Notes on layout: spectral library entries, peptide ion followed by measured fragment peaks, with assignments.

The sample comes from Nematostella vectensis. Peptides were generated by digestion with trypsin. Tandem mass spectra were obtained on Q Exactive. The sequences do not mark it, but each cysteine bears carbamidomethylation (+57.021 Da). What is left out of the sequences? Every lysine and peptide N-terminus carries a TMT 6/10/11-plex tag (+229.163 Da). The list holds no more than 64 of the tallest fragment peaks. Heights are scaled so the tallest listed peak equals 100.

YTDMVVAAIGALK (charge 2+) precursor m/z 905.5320
- 102.091/17
- 110.071/16
- 120.081/8
- 123.117/46
- 136.075/10 <imm Y>
- 140.046/8
- 142.488/7
- 143.093/30
- 145.049/16
- 153.010/7
- 162.076/7
- 172.651/7
- 175.118/10
- 176.159/15
- 184.133/16
- 202.107/81
- 214.298/6
- 216.122/11
- 227.138/8
- 230.169/100 <cleaved tag>
- 245.149/10
- 322.186/25
- 324.217/8
- 329.205/7
- 348.860/7
- 365.235/7 <a1>
- 370.485/7
- 376.274/49 <y1>
- 393.232/23 <b1>
- 453.912/8
- 469.745/12
- 489.356/19 <y2>
- 494.280/11 <b2>
- 505.264/9
- 538.749/9
- 560.394/11 <y3>
- 567.362/16
- 609.306/71 <b3>
- 617.417/41 <y4>
- 730.497/17 <y5>
- 740.348/34 <b4>
- 801.535/37 <y6>
- 811.417/10 <a5>
- 839.415/42 <b5>
- 872.571/28 <y7>
- 938.481/42 <b6>
- 959.799/7
- 971.641/19 <y8>
- 1009.519/43 <b7>
- 1070.707/11 <y9>
- 1080.547/39 <b8>
- 1193.635/11 <b9>
- 1201.741/14 <y10>
- 1254.044/8
- 1378.138/10
- 1488.715/10
- 1614.905/9
- 1652.903/25
Confidence in the match: almost certain, 99%

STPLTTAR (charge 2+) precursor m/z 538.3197
- 101.115/5
- 110.071/11
- 112.087/12 <imm R-NH3>
- 114.066/6
- 115.087/7
- 116.071/7
- 145.097/4 <int(TA-CO)>
- 156.077/5
- 157.108/3 <y1-H2O>
- 158.092/20 <y1-NH3>
- 173.092/5 <int(TA)>
- 175.118/72 <y1>
- 176.159/10
- 183.149/3 <int(PL-CO)>
- 185.092/4
- 188.159/9
- 211.143/3 <int(PL)>
- 229.129/15 <y2-NH3>
- 230.170/47 <cleaved tag>
- 244.157/13
- 246.155/8 <y2>
- 248.180/4
- 258.154/17
- 289.207/8 <a1>
- 294.181/3 <int(TPL-H2O)>
- 312.190/5 <int(TPL)>
- 317.201/19 <b1>
- 330.177/6 <y3-NH3>
- 342.217/3
- 347.203/3 <y3>
- 356.214/6
- 365.220/3
- 374.223/6
- 376.275/5
- 390.254/11 <a2>
- 397.733/7
- 400.238/6 <b2-H2O>
- 406.739/6
- 418.249/35 <b2>
- 431.223/4 <y4-NH3>
- 448.251/5 <y4>
- 507.299/4
- 529.313/13 <precursor-H2O^2>
- 600.390/9 <a4>
- 628.385/27 <b4>
- 641.360/4 <y6-NH3>
- 658.386/26 <y6>
- 685.403/6
- 701.438/4 <a5>
- 711.422/10 <b5-H2O>
- 715.408/5
- 729.432/18 <b5>
- 759.433/9 <y7>
- 786.453/5
- 802.484/3 <a6>
- 812.471/8 <b6-H2O>
- 830.482/11 <b6>
- 846.465/17
- 873.465/5
- 874.473/15
- 900.484/11
- 917.502/36
- 918.499/100
- 1031.603/46
Confidence in the match: almost certain, 99%

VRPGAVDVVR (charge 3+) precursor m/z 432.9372
- 101.071/6
- 110.071/17
- 112.087/13 <imm R-NH3>
- 115.086/7
- 116.070/9
- 119.049/3
- 120.080/9
- 136.075/55
- 140.081/2
- 142.097/3
- 158.092/14 <y1-NH3>
- 175.118/71 <y1>
- 176.159/2
- 215.102/4 <int(VD)>
- 230.169/19 <cleaved tag>
- 248.180/5
- 257.160/6 <y2-NH3>
- 263.170/3
- 274.186/4 <y2>
- 283.186/3 <b3-NH3^2>
- 301.242/3 <a1>
- 312.177/7
- 322.186/3
- 329.237/5 <b1>
- 331.216/10
- 346.263/3
- 373.254/27 <y3>
- 402.290/3
- 430.284/9
- 443.316/4
- 459.245/10
- 462.275/4
- 468.312/13 <b2-NH3>
- 485.338/10 <b2>
- 488.281/18 <y4>
- 501.321/4
- 545.311/28
- 547.845/2
- 569.259/3
- 569.836/5
- 570.278/4
- 587.302/3
- 587.349/9 <y5>
- 614.404/3
- 622.384/17 <b4-NH3>
- 658.385/4 <y6>
- 665.429/3
- 682.452/3
- 693.421/12 <b5-NH3>
- 707.384/4
- 715.406/8 <y7>
- 767.415/6
- 781.522/4 <a6>
- 809.516/3 <b6>
- 812.459/14 <y8>
- 852.559/7
- 864.358/6
- 864.511/8
- 924.543/100 <b7>
- 951.532/2 <y9-NH3>
- 995.616/2 <a8>
- 1023.611/18 <b8>
- 1122.684/5 <b9>
- 1139.661/25
Confidence in the match: almost certain, 99%

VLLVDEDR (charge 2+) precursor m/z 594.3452
- 102.055/7 <imm E>
- 110.071/9
- 112.087/11 <imm R-NH3>
- 113.071/2
- 115.086/3
- 116.070/7
- 120.081/2
- 136.075/3
- 156.076/5
- 157.108/2 <y1-H2O>
- 158.055/4
- 158.091/16 <y1-NH3>
- 175.118/100 <y1>
- 176.159/8
- 186.087/5
- 188.159/5
- 197.091/2
- 199.180/2 <int(LL-CO)>
- 213.159/2 <int(LV)>
- 215.102/2 <int(VD)>
- 227.174/4 <int(LL)>
- 230.169/56 <cleaved tag>
- 245.076/5 <int(DE)>
- 248.180/2
- 255.108/2
- 273.118/11 <y2-NH3>
- 285.192/3
- 290.145/39 <y2>
- 301.242/24 <a1>
- 328.185/2 <int(LVD)>
- 328.253/2
- 329.144/6
- 329.237/35 <b1>
- 376.274/6
- 384.150/3
- 398.277/2
- 401.176/5 <y3-H2O>
- 414.326/4 <a2>
- 419.187/48 <y3>
- 442.227/2
- 442.321/36 <b2>
- 517.186/3 <y4-NH3>
- 527.410/4 <a3>
- 532.364/2
- 534.214/4 <y4>
- 555.404/37 <b3>
- 576.365/2
- 585.339/3 <precursor-H2O^2>
- 616.253/2 <y5-NH3>
- 626.475/2 <a4>
- 633.280/5 <y5>
- 646.405/4
- 654.472/14 <b4>
- 746.364/7 <y6>
- 746.475/2
- 769.499/42 <b5>
- 859.448/23 <y7>
- 870.546/2 <a6>
- 898.539/8 <b6>
- 958.517/8
- 1012.529/7
- 1013.571/12 <b7>
- 1029.553/16
- 1030.551/65
Confidence in the match: almost certain, 99%

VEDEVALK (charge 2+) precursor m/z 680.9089
- 100.103/2
- 110.071/2
- 158.135/5
- 175.118/2
- 175.156/1
- 176.159/15
- 188.158/9
- 219.146/4
- 229.165/2
- 230.169/86 <cleaved tag>
- 245.076/2 <int(ED)>
- 248.180/1
- 301.243/27 <a1>
- 313.242/2
- 329.237/27 <b1>
- 331.233/1
- 344.144/2 <int(DEV)>
- 374.118/2 <int(EDE)>
- 375.272/1
- 376.274/42 <y1>
- 403.268/2
- 415.182/2 <int(DEVA)>
- 430.284/5 <a2>
- 458.279/18 <b2>
- 473.186/1 <int(EDEV)>
- 475.305/2
- 489.358/25 <y2>
- 501.320/3
- 544.223/2
- 560.395/33 <y3>
- 573.306/53 <b3>
- 602.342/2
- 631.376/2
- 657.904/1
- 659.463/15 <y4>
- 671.901/9 <precursor-H2O^2>
- 674.354/9 <a4>
- 702.348/39 <b4>
- 715.325/1
- 770.495/4 <y5-H2O>
- 773.421/7 <a5>
- 788.505/30 <y5>
- 800.422/1
- 801.416/31 <b5>
- 844.460/4 <a6>
- 872.453/41 <b6>
- 875.450/3
- 885.523/1 <y6-H2O>
- 903.532/14 <y6>
- 957.539/3 <a7>
- 974.513/1
- 985.536/21 <b7>
- 1002.562/1
- 1003.551/6
- 1014.563/5 <y7-H2O>
- 1032.574/23 <y7>
- 1046.551/2
- 1131.642/14
- 1184.662/1
- 1185.657/14
- 1202.679/25
- 1203.677/100
Confidence in the match: almost certain, 99%

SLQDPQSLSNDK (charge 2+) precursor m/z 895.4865
- 101.071/4 <imm Q>
- 120.081/7
- 122.036/4
- 133.043/5
- 138.054/12
- 140.047/92
- 150.054/10
- 158.135/4
- 164.046/17
- 168.065/25
- 175.118/4
- 176.159/21
- 182.057/12
- 186.075/5
- 188.159/11
- 204.086/6
- 226.118/5
- 230.169/100 <cleaved tag>
- 248.068/3
- 248.180/7
- 266.078/18
- 284.088/12
- 289.094/8
- 289.206/7 <a1>
- 307.104/26
- 317.201/26 <b1>
- 325.115/18
- 337.183/5
- 351.198/9
- 355.193/37
- 359.212/4
- 369.208/11
- 376.275/78 <y1>
- 402.290/7 <a2>
- 430.285/18 <b2>
- 473.326/4
- 491.301/8 <y2>
- 504.334/4
- 513.251/5
- 530.348/10 <a3>
- 531.261/4
- 554.277/9
- 558.343/15 <b3>
- 601.386/6
- 605.344/11 <y3>
- 673.369/100 <b4>
- 692.375/15 <y4>
- 716.329/5
- 805.457/5 <y5>
- 892.490/9 <y6>
- 898.481/4 <b6>
- 924.406/4
- 960.477/5
- 985.514/3 <b7>
- 1087.467/5
- 1099.601/4
- 1117.601/41 <y8>
- 1233.630/7
- 1361.693/4
- 1415.716/10
- 1561.817/4
- 1615.831/5
- 1632.846/12
- 1772.961/9
Confidence in the match: almost certain, 99%